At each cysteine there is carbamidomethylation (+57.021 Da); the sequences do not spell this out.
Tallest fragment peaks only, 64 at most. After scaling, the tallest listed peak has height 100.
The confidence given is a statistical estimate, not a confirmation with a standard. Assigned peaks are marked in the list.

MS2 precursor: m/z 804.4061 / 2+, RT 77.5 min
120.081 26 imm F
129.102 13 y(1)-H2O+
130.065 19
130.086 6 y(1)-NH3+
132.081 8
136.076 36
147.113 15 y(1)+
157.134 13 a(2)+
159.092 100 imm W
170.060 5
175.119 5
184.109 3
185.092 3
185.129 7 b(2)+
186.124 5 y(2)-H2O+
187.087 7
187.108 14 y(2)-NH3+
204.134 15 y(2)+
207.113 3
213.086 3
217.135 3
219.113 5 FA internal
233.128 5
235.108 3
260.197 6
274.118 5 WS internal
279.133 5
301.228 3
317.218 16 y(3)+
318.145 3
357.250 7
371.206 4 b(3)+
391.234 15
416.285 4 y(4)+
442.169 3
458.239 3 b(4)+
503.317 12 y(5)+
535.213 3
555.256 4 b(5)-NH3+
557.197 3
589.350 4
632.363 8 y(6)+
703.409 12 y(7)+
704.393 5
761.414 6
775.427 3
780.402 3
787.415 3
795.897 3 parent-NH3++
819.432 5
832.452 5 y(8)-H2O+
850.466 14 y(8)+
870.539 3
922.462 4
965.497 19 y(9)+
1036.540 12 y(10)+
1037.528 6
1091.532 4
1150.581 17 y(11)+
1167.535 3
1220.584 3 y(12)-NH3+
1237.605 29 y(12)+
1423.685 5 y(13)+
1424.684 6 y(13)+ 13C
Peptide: ALWSNADFAESVLGK
Probability: 0.99
Molecular formula: C73H110N18O23; Precursor mass error: -0.9 ppm; Intensity explained: 66%; Protein match: Putative long-chain-fatty-acid--CoA ligase (PBR_2576, D8DYT1); Protein's organism: Segatella baroniae; Observed mass: 1606.798 Da; Residues whose order the peaks leave open: A1-L2

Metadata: Sample origin: Segatella baroniae B14. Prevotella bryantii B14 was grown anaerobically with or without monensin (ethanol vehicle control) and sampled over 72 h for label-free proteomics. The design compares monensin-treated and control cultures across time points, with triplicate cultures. The sample: strain: B14; material: cells; medium: M2-B. Protease: trypsin. The instrument in this experiment was Q Exactive HF; ions were fragmented by HCD.